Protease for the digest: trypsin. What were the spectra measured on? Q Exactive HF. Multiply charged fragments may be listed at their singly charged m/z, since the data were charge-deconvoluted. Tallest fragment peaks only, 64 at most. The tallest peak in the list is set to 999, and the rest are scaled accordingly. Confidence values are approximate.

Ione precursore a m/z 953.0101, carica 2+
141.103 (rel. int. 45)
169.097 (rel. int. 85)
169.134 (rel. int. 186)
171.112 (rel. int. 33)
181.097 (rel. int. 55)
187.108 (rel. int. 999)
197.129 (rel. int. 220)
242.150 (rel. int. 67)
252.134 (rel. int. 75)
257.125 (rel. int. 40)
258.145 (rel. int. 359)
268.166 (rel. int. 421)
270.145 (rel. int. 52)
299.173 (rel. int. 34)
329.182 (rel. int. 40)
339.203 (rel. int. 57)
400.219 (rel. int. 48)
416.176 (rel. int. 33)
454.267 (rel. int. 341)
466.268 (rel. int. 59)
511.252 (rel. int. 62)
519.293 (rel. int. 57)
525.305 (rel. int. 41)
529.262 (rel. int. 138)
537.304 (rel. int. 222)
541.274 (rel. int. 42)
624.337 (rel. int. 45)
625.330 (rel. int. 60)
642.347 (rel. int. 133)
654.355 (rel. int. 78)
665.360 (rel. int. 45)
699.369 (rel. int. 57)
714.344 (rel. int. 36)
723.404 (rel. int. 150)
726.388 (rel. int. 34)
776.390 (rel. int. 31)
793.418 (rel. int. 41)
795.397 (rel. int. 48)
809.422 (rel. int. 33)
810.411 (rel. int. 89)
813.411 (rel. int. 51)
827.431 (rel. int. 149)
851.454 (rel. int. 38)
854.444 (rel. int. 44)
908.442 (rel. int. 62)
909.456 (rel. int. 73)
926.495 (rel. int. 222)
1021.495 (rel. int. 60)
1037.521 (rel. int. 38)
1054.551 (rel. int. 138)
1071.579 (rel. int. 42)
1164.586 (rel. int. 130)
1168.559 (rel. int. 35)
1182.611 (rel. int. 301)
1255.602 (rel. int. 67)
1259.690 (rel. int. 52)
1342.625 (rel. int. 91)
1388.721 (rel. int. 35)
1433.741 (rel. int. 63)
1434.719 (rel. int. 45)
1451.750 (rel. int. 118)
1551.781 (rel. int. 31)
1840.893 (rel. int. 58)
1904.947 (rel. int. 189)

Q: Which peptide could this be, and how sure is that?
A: LSQAELGQVQQPTAPVAPA (prob. 0.99)

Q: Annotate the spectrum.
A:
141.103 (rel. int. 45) unassigned
169.097 (rel. int. 85) y_2-H2O
169.134 (rel. int. 186) internal-PV-CO
171.112 (rel. int. 33) internal-LG
181.097 (rel. int. 55) unassigned
187.108 (rel. int. 999) y_2
197.129 (rel. int. 220) internal-PV
242.150 (rel. int. 67) unassigned
252.134 (rel. int. 75) internal-PTA-H2O
257.125 (rel. int. 40) internal-QQ
258.145 (rel. int. 359) y_3
268.166 (rel. int. 421) internal-APV
270.145 (rel. int. 52) internal-PTA
299.173 (rel. int. 34) internal-LGQ
329.182 (rel. int. 40) b_3
339.203 (rel. int. 57) y_4-H2O
400.219 (rel. int. 48) b_4
416.176 (rel. int. 33) internal-SQAE
454.267 (rel. int. 341) y_5
466.268 (rel. int. 59) internal-PTAPV
511.252 (rel. int. 62) b_5-H2O
519.293 (rel. int. 57) unassigned
525.305 (rel. int. 41) y_6
529.262 (rel. int. 138) b_5
537.304 (rel. int. 222) internal-PTAPVA
541.274 (rel. int. 42) unassigned
624.337 (rel. int. 45) b_6-H2O
625.330 (rel. int. 60) unassigned
642.347 (rel. int. 133) b_6
654.355 (rel. int. 78) unassigned
665.360 (rel. int. 45) unassigned
699.369 (rel. int. 57) b_7
714.344 (rel. int. 36) unassigned
723.404 (rel. int. 150) y_8
726.388 (rel. int. 34) unassigned
776.390 (rel. int. 31) unassigned
793.418 (rel. int. 41) unassigned
795.397 (rel. int. 48) unassigned
809.422 (rel. int. 33) b_8-H2O
810.411 (rel. int. 89) unassigned
813.411 (rel. int. 51) unassigned
827.431 (rel. int. 149) b_8
851.454 (rel. int. 38) unassigned
854.444 (rel. int. 44) unassigned
908.442 (rel. int. 62) unassigned
909.456 (rel. int. 73) unassigned
926.495 (rel. int. 222) b_9
1021.495 (rel. int. 60) unassigned
1037.521 (rel. int. 38) b_10-NH3
1054.551 (rel. int. 138) b_10
1071.579 (rel. int. 42) unassigned
1164.586 (rel. int. 130) unassigned
1168.559 (rel. int. 35) unassigned
1182.611 (rel. int. 301) b_11
1255.602 (rel. int. 67) unassigned
1259.690 (rel. int. 52) unassigned
1342.625 (rel. int. 91) unassigned
1388.721 (rel. int. 35) unassigned
1433.741 (rel. int. 63) b_14-H2O
1434.719 (rel. int. 45) b_14-NH3
1451.750 (rel. int. 118) b_14
1551.781 (rel. int. 31) unassigned
1840.893 (rel. int. 58) unassigned
1904.947 (rel. int. 189) unassigned

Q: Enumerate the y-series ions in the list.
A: y2, y3, y5, y6 and y8.